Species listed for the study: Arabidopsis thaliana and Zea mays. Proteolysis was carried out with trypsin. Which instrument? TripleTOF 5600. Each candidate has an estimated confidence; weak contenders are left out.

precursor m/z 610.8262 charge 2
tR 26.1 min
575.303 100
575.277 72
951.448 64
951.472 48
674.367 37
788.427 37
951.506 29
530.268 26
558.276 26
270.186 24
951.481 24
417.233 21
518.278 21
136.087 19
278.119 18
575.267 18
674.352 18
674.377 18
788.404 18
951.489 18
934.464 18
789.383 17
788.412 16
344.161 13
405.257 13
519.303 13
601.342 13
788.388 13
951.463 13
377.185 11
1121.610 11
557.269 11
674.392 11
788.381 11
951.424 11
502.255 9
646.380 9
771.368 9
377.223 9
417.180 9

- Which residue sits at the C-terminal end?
  R, arginine.

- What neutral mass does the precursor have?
  Take the m/z, subtract 1.00728, multiply what remains by 2, and you get 1219.638 Da.

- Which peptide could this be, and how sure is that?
  VGIYNVGTGQGR
Assignment confidence: confident
Alternatives: n/a

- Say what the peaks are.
  575.28 = y6+, 530.27 = b5-NH3+, 558.28 = y6-NH3+, 270.19 = b3+, 417.23 = y4+, 518.28 = y5+, 674.35 = y7+, 788.40 = y8+, 934.46 = y9-NH3+, 344.16 = internal GTGQ, 951.46 = y9+, 377.19 = internal YNV, 1121.61 = y11+, 557.27 = y6-H2O+, 646.38 = b6+, 771.37 = y8-NH3+

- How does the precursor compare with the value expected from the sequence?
  The mass error is +5.7 ppm, as the calculated m/z is 610.8227.

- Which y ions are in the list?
  y4, y5, y6, y7, y8, y9 and y11.